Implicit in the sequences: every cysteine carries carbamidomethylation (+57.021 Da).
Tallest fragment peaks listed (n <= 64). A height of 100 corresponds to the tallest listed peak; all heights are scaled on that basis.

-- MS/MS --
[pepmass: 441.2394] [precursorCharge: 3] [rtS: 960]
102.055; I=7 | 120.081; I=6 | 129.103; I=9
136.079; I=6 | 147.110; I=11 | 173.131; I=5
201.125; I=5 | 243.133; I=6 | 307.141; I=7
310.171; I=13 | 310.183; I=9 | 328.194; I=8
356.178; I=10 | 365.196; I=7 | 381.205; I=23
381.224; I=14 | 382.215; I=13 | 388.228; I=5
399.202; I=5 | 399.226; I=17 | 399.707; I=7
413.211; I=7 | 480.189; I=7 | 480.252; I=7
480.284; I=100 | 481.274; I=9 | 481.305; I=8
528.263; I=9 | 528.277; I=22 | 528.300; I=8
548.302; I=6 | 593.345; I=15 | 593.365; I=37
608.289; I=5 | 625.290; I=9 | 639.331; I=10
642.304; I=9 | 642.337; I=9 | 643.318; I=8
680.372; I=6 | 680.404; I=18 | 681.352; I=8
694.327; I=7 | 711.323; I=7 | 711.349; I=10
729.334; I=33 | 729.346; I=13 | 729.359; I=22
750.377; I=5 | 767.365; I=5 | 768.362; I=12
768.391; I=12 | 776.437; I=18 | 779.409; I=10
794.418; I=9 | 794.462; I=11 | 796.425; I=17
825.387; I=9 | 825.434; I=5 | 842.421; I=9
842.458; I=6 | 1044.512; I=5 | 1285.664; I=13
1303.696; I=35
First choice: KQAAENSLVAYK (prob. 0.99)
Share of listed intensity explained: 50%
Peak labels: 102.06 [immonium E]; 120.08 [b2-H2O++]; 147.11 [y1]; 310.17 [y2]; 310.18 [b3-H2O]; 328.19 [b3]; 356.18 [b7-H2O++]; 381.21 [y3]; 381.22 [b4-H2O]; 382.22 [b4-NH3]; 399.23 [b4]; 413.21 [b8-NH3++]; 480.28 [y4]; 528.28 [b5]; 593.37 [y5]; 625.29 [b6-NH3]; 642.30 [b6]; 680.40 [y6]; 711.35 [b7-H2O]; 729.35 [b7]; 776.44 [y7-H2O]; 794.42 [y7]; 842.42 [b8]

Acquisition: Sample source (organism): Opisthorchis viverrini. Sample details: material: extracellular vesicles pelleting at 15,000 g (microvesicles); extract: EV cargo (luminal) proteins. Enzyme: trypsin. The instrument was TripleTOF 6600.